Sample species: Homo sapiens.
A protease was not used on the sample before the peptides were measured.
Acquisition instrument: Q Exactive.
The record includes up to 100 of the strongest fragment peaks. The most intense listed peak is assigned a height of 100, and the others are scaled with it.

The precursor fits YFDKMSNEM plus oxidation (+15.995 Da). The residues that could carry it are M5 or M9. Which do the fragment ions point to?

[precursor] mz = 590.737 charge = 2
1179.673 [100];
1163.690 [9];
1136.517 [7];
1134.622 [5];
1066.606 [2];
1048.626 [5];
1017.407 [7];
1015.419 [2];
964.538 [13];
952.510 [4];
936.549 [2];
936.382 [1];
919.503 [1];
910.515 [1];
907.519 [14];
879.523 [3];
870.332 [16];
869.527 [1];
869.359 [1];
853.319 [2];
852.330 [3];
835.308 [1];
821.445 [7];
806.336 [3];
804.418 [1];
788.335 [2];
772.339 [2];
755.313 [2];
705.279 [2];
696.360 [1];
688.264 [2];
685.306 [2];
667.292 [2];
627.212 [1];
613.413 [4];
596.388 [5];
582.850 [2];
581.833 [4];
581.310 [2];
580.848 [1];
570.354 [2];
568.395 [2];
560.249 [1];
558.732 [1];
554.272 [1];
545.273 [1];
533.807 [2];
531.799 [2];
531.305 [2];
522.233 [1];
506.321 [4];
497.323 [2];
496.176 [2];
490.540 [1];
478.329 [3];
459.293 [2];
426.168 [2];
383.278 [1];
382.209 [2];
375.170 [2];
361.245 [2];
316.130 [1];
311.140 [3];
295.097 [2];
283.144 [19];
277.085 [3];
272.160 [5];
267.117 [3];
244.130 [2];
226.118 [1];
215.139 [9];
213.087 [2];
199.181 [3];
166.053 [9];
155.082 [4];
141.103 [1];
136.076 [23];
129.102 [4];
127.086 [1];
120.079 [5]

Site = M9; peptide = YFDKMSNEM(ox). Compatible with y1 at 166.053, b5 at 685.306 and b8 at 1015.419: M9. Not compatible: M5.

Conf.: 99%
Matched peaks:
m/z 120.079: imm(F)
m/z 136.076: imm(Y)
m/z 166.053: y1
m/z 277.085: y2-H2O
m/z 283.144: a2
m/z 295.097: y2
m/z 311.140: b2
m/z 375.170: int(DKM)
m/z 426.168: b3
m/z 496.176: y4
m/z 554.272: b4
m/z 627.212: y5
m/z 667.292: b5-H2O
m/z 685.306: b5
m/z 755.313: y6
m/z 772.339: b6
m/z 806.336: y7-CH4SO
m/z 852.330: y7-H2O
m/z 853.319: y7-NH3
m/z 869.359: b7-NH3
m/z 870.332: y7
m/z 1015.419: b8
m/z 1017.407: y8